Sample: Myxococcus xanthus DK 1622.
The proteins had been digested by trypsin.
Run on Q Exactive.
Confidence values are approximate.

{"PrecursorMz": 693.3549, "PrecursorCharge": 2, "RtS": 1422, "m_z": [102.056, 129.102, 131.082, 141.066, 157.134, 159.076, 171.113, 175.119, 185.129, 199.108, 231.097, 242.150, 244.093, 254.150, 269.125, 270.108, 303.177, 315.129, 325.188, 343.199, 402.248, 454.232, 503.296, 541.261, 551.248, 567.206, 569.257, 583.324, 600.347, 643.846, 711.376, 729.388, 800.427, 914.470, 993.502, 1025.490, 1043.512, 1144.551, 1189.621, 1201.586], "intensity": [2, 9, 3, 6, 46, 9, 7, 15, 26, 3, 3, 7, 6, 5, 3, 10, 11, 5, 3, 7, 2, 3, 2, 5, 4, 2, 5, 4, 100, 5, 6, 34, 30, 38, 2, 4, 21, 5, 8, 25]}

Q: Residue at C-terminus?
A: Arginine [R].

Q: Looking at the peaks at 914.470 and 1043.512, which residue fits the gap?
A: That is a gap of 129.042, so it matches glutamate (E) (residue mass 129.043).

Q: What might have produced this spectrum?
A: ALGTENAEPTVQR
Confidence in the match: 99%

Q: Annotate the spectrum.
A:
imm. E	102.056
internal GT-CO	131.082
internal GT-H2O	141.066
a2	157.134
internal GT	159.076
internal LG	171.113
y1	175.119
b2	185.129
internal PT	199.108
internal TE	231.097
b3	242.150
internal EN	244.093
y2	303.177
internal ENA	315.129
b4-H2O	325.188
b4	343.199
y3	402.248
b5-H2O	454.232
y4	503.296
b6-NH3	569.257
y5-NH3	583.324
y5	600.347
y6-H2O	711.376
y6	729.388
y7	800.427
y8	914.470
y9	1043.512
y10	1144.551
y11	1201.586

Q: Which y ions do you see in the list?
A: y1, y2, y3, y4, y5, y6, y7, y8, y9, y10 and y11.

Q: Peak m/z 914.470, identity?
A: The annotation at m/z 914.470 is y8, which stands for the last 8 residues (NAEPTVQR), charge 1+.

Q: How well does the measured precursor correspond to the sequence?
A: We calculate m/z 693.3546, so the error is +0.4 ppm.

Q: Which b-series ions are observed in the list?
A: b2, b3 and b4.